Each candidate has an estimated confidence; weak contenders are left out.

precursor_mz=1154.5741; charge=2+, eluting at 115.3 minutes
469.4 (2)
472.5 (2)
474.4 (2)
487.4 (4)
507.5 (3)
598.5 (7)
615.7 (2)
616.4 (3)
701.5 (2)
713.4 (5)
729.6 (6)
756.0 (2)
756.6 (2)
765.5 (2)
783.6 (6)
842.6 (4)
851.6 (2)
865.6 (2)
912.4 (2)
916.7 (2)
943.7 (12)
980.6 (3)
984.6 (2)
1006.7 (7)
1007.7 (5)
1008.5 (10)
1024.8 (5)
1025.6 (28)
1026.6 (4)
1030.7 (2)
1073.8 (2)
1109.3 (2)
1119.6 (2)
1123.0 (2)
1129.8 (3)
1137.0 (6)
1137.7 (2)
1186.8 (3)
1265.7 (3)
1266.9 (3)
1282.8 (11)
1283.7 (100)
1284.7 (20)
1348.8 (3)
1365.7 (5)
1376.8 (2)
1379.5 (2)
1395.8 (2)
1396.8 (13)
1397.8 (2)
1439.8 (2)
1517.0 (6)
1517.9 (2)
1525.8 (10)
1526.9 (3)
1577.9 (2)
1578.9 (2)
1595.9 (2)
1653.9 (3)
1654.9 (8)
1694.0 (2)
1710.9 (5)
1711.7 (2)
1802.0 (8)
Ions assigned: y11 = 1283.7 | b8 = 1025.6 | y11 13C = 1284.7 | y12 = 1396.8 | y8 = 943.7 | y13 = 1525.8 | b8-NH3 = 1008.5 | y15 = 1802.0 | y14 = 1654.9 | y5 = 598.5 | y17(2+) = 1006.7 | b6 = 783.6 | b14 = 1710.9 | b11 = 1365.7 | y6 = 713.4 | y7 = 842.6 | b8 13C = 1026.6 | y9 = 1129.8 | b11-NH3 = 1348.8 | y10 = 1186.8 | y11-H2O = 1265.7 | y13 13C = 1526.9 | b4 = 507.5 | y11-H2O 13C = 1266.9 | y12 13C = 1397.8 | b14-NH3 = 1694.0 | b13 = 1595.9 | b14 13C = 1711.7
Candidates:
* C[Carbamidomethyl]K[Label:13C(6)15N(2)]PIFEELPGWTEDVTNVR[Label:13C(6)15N(4)] - high, 99%
Molecular formula: C90[13C]12H156N20[15N]6O32S; Theoretical neutral mass: 2307.1324 Da; Precursor mass error: +0.5 ppm; Explained intensity: 73%; Source protein: Adenylosuccinate synthetase (purA, A0A0H3K656); Location: 366-384

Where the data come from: The sample analysed here came from Staphylococcus aureus subsp. aureus str. Newman. The protein sample was treated with trypsin for digestion. Spectra were acquired by CID fragmentation. The fragment scans are low resolution (about ±0.5 m/z).